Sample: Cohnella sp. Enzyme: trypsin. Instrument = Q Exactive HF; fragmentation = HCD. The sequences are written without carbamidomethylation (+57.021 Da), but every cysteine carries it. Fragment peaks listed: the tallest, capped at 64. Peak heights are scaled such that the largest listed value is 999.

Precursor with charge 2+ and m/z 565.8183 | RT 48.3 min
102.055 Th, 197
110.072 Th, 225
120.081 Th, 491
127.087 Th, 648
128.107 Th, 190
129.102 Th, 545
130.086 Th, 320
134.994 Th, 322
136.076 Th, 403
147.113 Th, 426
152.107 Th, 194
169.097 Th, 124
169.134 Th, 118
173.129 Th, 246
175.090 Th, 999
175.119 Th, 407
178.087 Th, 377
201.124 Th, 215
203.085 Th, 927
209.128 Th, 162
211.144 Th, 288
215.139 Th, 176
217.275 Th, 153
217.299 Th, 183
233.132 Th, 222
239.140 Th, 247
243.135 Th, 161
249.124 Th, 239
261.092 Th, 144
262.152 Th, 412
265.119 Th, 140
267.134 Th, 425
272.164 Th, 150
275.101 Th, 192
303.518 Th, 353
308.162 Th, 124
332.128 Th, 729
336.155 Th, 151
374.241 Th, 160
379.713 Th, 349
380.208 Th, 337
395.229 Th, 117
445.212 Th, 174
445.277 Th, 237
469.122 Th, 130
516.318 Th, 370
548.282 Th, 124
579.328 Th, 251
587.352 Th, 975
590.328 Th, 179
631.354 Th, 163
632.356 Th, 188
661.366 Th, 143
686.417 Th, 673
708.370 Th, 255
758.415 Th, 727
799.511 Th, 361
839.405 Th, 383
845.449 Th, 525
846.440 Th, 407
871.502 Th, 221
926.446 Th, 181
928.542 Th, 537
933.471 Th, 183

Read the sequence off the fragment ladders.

Given a precursor m/z of 565.8183 and a charge of 2+, the neutral mass equals 1129.622 Da.

y-ion ladder, read starting at the C-terminus, from H2O plus a proton (19.018):
y1 147.113: +128.095 = K
y3 374.241: +227.128 = a gap that fits A + R, or L/I + N, or Q + V (order open)
y4 445.277: +71.036 = A
y5 516.318: +71.041 = A
y6 587.352: +71.034 = A
y7 686.417: +99.065 = V
y8 799.511: +113.094 = L/I
y9 928.542: +129.031 = E
Last y ion to whole peptide (MH+): 202.09 = a gap that fits A + M, or T + T (order open)

From the N-terminus, the b series, with one proton (1.007) as its origin:
b2 203.085: +202.078 = a gap that fits A + M, or D + S, or T + T (order open)
b3 332.128: +129.043 = E
b4 445.212: +113.084 = L/I

Partial sequence: [202.078]ELVAAA[227.128]K. L = Leu or Ile.

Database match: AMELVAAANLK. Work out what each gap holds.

202.078 Da is AM, whose residues add up to 202.078.
227.128 Da is NL, whose residues add up to 227.127.
Total: 1129.617 Da calculated, 1129.622 Da from the precursor.

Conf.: very strong
Interpreted peaks:
- y1, 147.11
- y3, 374.24
- y4, 445.28
- y5, 516.32
- y6, 587.35
- y7, 686.42
- y8, 799.51
- y9, 928.54
- b2, 203.09
- b3, 332.13
- b4, 445.21
- y1-H2O, 129.10
- y1-NH3, 130.09
- a2, 175.09
- imm(E), 102.06